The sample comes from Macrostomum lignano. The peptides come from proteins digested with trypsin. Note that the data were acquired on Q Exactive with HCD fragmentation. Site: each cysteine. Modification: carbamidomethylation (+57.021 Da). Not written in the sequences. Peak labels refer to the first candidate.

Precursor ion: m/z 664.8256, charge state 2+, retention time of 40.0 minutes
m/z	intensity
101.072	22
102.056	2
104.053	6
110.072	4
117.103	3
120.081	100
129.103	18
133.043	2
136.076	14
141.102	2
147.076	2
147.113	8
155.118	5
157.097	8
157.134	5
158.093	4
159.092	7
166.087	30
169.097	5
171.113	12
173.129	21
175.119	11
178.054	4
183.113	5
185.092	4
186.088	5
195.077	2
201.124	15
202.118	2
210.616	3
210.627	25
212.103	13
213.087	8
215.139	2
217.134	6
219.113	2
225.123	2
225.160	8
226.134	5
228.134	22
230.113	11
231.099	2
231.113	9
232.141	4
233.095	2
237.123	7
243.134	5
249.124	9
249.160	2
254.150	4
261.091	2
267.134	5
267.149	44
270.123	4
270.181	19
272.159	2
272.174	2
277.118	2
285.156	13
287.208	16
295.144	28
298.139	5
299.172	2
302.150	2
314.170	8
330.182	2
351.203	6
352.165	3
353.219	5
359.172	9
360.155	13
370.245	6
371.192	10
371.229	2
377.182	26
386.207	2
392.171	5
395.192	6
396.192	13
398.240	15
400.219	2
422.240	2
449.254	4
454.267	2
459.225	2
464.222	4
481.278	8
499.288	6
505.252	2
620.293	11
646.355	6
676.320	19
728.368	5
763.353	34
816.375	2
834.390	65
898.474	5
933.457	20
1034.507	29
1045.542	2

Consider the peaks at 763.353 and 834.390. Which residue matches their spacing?
The peaks are 71.037 apart, matching alanine (A) with residue mass 71.037.

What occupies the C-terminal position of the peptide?
Arginine (R)

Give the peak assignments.
175.119 y1; 232.141 y2; 392.171 y3; 505.252 y4; 676.320 y6; 763.353 y7; 834.390 y8; 933.457 y9; 1034.507 y10; 295.144 b2; 396.192 b3; 158.093 y1-NH3; 816.375 y8-H2O; 267.149 a2; 254.150 int TVA-H2O; 272.159 int TVA; 285.156 int GNL; 120.081 F immonium; 133.043 C(cam) immonium

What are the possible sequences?
  FFTVASGNLCGR	near certain, 99%

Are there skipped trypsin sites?
Zero.